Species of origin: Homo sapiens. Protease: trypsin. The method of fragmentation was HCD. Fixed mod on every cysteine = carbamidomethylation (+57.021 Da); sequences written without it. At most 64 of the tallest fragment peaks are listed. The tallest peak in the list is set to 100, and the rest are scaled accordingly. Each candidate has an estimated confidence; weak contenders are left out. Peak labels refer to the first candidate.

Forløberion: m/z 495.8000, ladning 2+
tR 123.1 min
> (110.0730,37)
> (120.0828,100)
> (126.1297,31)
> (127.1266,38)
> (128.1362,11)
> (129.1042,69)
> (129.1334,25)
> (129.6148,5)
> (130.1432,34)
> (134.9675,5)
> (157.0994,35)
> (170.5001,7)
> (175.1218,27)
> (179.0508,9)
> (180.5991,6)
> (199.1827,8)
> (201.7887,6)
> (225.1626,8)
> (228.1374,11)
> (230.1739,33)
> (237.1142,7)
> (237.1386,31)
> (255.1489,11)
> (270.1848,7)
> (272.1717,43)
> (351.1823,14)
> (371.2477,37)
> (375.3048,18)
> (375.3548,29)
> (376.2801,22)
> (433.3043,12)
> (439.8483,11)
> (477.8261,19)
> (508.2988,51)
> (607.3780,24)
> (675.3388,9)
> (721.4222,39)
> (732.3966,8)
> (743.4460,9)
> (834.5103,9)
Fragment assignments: y1 175.1218, y2 272.1717, y3 371.2477, y5 607.3780, y6 721.4222, y7 834.5103, b1 157.0994, b2 270.1848, y2-NH3 255.1489, a1 129.1042, internal-NVH 351.1823, imm H 110.0730
Match: [Carbamyl]-ILNVHVPR
Match probability: 0.90
Modified residues: carbamylation on the N-terminus
Molecular formula: C44H75N15O11
Theoretical neutral mass: 989.5770 Da
Share of listed intensity explained: 38%
Source protein: BPI fold-containing family B member 2 (BPIFB2, Q8N4F0)
Residues: 71-78
Neutral mass: 989.585 Da
Residues the ladder does not order: V4-H5